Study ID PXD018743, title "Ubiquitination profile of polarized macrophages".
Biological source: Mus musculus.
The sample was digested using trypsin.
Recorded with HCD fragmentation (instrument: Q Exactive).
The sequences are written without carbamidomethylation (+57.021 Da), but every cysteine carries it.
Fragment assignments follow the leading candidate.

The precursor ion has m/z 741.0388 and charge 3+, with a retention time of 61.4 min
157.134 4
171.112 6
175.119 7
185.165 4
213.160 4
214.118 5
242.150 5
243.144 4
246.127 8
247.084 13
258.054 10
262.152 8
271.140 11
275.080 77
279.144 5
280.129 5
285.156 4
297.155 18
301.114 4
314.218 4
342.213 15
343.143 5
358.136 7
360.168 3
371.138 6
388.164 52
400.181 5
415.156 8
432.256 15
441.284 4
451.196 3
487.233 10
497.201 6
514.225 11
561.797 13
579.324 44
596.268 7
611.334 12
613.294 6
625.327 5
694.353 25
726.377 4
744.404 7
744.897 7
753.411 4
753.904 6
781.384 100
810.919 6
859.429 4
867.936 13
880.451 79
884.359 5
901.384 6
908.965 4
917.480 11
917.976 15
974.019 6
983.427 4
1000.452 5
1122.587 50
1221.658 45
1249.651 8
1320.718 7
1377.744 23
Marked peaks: 175.12 [y(1)], 262.15 [y(2)], 432.26 [y(4)], 579.32 [y(5)], 694.35 [y(6)], 781.38 [y(7)], 880.45 [y(8)], 1122.59 [y(9)], 561.80 [y(9)++], 1221.66 [y(10)], 611.33 [y(10)++], 1320.72 [y(11)], 1377.74 [y(12)], 753.41 [y(13)++], 810.92 [y(14)++], 867.94 [y(15)++], 917.48 [y(16)++], 974.02 [y(17)++], 275.08 [b(2)], 388.16 [b(3)], 487.23 [b(4)], 901.38 [b(8)], 1000.45 [b(9)], 744.40 [y(13)-H2O++], 744.90 [y(13)-NH3++], 859.43 [y(15)-NH3++], 908.97 [y(16)-NH3++], 258.05 [b(2)-NH3], 371.14 [b(3)-NH3], 884.36 [b(8)-NH3], 983.43 [b(9)-NH3], 247.08 [a(2)], 360.17 [a(3)], 171.11 [internal GL], 185.17 [internal LV-CO], 213.16 [internal LV], 214.12 [internal VN], 285.16 [internal QGV], 301.11 [internal DQG], 314.22 [internal VK(+114.04)-CO], 342.21 [internal VK(+114.04)], 358.14 [internal NDQ], 400.18 [internal DQGV], 415.16 [internal NDQG], 441.28 [internal VVK(+114.04)], 917.98 [y(16)++ 13C]
Sequence: NCLVNDQGVVK(+114.04)VSDFGLSR, near certain
Theoretical neutral mass: 2220.0957 Da; Matched intensity: 87%; Bond coverage: 16 of 18; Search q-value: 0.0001; Organism: Mus musculus; Residues whose order the peaks leave open: N1-C2, G16-L17